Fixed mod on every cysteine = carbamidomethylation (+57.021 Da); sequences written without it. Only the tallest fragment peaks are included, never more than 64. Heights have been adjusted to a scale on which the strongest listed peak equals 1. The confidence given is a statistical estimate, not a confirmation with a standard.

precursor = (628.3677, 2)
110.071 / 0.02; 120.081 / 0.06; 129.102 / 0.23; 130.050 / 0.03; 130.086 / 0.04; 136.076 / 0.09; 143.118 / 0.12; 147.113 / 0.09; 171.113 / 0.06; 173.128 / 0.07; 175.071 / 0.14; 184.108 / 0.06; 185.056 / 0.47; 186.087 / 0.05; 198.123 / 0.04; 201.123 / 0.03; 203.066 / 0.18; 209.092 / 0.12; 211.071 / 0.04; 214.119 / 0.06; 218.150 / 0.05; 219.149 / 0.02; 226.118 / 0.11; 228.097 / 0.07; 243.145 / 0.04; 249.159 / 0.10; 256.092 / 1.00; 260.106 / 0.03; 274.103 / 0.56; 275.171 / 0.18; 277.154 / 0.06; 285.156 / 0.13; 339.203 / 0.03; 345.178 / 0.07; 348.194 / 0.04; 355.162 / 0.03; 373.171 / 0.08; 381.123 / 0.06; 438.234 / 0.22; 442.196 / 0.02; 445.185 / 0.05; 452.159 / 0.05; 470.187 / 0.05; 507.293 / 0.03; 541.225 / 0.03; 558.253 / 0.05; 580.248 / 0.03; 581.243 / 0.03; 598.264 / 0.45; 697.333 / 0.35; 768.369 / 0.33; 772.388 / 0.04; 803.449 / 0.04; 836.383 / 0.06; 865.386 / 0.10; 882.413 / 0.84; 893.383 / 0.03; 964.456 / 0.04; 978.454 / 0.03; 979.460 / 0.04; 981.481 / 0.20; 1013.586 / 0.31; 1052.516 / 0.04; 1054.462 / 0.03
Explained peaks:
147.11	y1
218.15	y2
803.45	y7
1013.59	y9
507.29	y9^2
243.15	b2
129.10	y1-H2O
130.09	y1-NH3
201.12	y2-NH3
226.12	b2-NH3
275.17	b5-NH3^2
Peptide call: NKPLLTEELAK - 0.50

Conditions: Peptides were generated by digestion with trypsin. Peptide fragmentation: HCD.